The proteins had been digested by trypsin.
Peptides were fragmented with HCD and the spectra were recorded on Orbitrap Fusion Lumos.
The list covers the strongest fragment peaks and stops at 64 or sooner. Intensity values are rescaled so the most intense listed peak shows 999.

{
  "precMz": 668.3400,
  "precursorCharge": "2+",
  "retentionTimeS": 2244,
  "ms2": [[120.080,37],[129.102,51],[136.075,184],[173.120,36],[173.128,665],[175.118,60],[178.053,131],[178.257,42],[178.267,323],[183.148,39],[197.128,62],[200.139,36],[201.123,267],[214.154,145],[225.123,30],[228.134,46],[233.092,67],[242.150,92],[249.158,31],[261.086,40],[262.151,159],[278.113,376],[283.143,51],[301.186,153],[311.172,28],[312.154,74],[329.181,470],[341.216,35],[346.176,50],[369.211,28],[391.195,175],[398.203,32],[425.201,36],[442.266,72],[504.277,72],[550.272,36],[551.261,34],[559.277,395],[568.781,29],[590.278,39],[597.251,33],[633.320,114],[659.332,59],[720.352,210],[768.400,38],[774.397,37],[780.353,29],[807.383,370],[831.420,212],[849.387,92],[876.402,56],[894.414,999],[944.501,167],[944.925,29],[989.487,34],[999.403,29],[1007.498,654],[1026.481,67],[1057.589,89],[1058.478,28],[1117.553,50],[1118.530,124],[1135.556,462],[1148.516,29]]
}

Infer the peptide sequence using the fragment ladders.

Precursor record: m/z 668.3400 | charge 2+ | neutral mass 1334.665 Da.

y ions: C-terminus first, starting mass water plus a proton (19.018):
y1 175.118: +156.100 = R
y2 262.151: +87.033 = S
y3 391.195: +129.044 = E
y4 504.277: +113.082 = L/I
y5 633.320: +129.043 = E
y6 720.352: +87.032 = S
y7 807.383: +87.031 = S
y8 894.414: +87.031 = S
y9 1007.498: +113.084 = L/I
y10 1135.556: +128.058 = Q
Step from the last y ion to MH+: 200.12 = a gap, perhaps L/I + S, or T + V

b ladder from the N-terminus, baseline proton = 1.007:
b2 201.123: +200.116 = a gap, perhaps L/I + S, or T + V
b3 329.181: +128.058 = Q
b4 442.266: +113.085 = L/I

Together the steps give [200.116 Da]QLSSSELESR, with each open stretch written as its mass. L is written for L/I.

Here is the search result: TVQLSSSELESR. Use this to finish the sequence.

Gap 200.116 -> TV (200.116)
Calculated mass 1334.668 Da; observed 1334.665 Da.

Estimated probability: 0.99
Assignments: a2 = 173.128 | y1 = 175.118 | internal VQ-CO = 200.139 | b2 = 201.123 | internal QL-CO = 214.154 | internal VQ = 228.134 | internal QL = 242.150 | y2 = 262.151 | a3 = 301.186 | b3-H2O = 311.172 | b3-NH3 = 312.154 | b3 = 329.181 | internal VQL = 341.216 | y3 = 391.195 | b4 = 442.266 | y4 = 504.277 | y10-H2O^2+ = 559.277 | y5 = 633.320 | prec-H2O^2+ = 659.332 | y6 = 720.352 | y7 = 807.383 | y8-H2O = 876.402 | y8 = 894.414 | y9-H2O = 989.487 | y9 = 1007.498 | y10-H2O = 1117.553 | y10-NH3 = 1118.530 | y10 = 1135.556